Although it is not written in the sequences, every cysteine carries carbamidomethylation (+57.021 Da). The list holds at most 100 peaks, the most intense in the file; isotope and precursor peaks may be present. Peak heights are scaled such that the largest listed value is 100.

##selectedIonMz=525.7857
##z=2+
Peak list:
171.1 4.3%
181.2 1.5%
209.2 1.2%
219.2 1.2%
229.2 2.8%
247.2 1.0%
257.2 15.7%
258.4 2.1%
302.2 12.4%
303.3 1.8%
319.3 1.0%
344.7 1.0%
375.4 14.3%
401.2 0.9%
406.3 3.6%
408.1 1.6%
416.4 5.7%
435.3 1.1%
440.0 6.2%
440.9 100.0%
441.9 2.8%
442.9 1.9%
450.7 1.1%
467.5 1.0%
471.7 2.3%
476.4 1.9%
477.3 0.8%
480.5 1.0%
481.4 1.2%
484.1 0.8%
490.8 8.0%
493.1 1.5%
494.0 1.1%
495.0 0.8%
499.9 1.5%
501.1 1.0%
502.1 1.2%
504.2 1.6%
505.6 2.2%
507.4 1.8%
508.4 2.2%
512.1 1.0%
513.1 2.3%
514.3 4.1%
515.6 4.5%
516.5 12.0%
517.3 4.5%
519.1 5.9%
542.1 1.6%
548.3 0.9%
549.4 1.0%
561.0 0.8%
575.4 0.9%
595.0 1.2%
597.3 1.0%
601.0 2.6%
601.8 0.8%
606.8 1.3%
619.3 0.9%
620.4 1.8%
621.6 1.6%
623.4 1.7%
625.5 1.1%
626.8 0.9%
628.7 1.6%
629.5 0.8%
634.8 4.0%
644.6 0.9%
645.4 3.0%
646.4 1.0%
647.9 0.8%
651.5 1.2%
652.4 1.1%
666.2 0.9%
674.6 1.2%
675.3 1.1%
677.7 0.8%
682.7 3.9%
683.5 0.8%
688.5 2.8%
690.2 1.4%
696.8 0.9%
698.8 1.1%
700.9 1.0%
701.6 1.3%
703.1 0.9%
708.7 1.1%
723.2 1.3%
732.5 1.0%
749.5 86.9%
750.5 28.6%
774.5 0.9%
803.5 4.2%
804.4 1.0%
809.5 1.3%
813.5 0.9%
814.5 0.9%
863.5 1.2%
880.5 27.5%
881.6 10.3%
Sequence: AVMPFVSTAK [99%]
Modifications: none; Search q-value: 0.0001; Protein: Integrin beta-1 (CGI_10009280, K1QL04); Protein's organism: Magallana gigas; Observed mass: 1049.557 Da
Annotated peaks: 171.1 b2, 302.2 b3, 375.4 y7++, 406.3 y4, 440.9 y8++, 516.5 parent-H2O++, 645.4 b6, 646.4 b6 isotope, 749.5 y7, 750.5 y7 isotope, 880.5 y8, 881.6 y8 isotope

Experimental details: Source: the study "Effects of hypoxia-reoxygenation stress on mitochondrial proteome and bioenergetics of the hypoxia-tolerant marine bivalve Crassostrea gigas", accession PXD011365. The sample was taken from Magallana gigas. Sample conditions: material: gill mitochondria; extract: phosphoprotein-enriched mitochondrial proteins. Digestion was done with trypsin. Fragment masses are of low resolution, good to about 0.5 m/z.